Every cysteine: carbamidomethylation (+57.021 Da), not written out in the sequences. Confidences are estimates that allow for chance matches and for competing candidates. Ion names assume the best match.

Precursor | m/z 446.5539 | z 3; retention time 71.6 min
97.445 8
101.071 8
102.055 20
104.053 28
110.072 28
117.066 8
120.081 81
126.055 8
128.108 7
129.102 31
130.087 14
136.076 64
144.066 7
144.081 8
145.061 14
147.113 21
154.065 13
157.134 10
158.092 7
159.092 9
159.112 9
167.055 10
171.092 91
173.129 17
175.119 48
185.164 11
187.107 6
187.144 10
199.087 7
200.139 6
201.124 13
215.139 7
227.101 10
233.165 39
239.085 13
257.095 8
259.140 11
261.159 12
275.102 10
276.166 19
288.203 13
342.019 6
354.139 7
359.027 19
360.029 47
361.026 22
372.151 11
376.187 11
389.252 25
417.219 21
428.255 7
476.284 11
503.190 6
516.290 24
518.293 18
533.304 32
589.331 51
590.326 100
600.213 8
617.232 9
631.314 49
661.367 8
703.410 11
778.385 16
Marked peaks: 590.326 y6+, 175.119 y1+, 533.304 y5+, 104.053 imm M, 389.252 y3+, 276.166 y2+, 145.061 b2+, 476.284 y4+, 703.410 y7+, 372.151 b5-H2O+, 259.140 y2-NH3+, 617.232 b7-H2O+, 117.066 a2+, 158.092 y1-NH3+, 503.190 b6-H2O+
Match: SGSGTMNLGGSLTR
Est. probability: 0.99
Modifications: none | Elemental formula: C52H92N18O21S | Calculated mass: 1336.6405 Da | Mass error: -0.5 ppm | Intensity explained: 27% | Backbone bonds with an ion: 8 of 13 | Taxon: Mus musculus

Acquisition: Sample species: Mus musculus. Sample conditions: material: whole brain lysate immunoprecipitate; treatment: anti-Gαo IP, GDP; dose: 100 µM nucleotide; extract: gel plug in-gel tryptic digest. The proteins underwent trypsin digestion. The spectra come from Q Exactive Plus, and fragmentation was by HCD.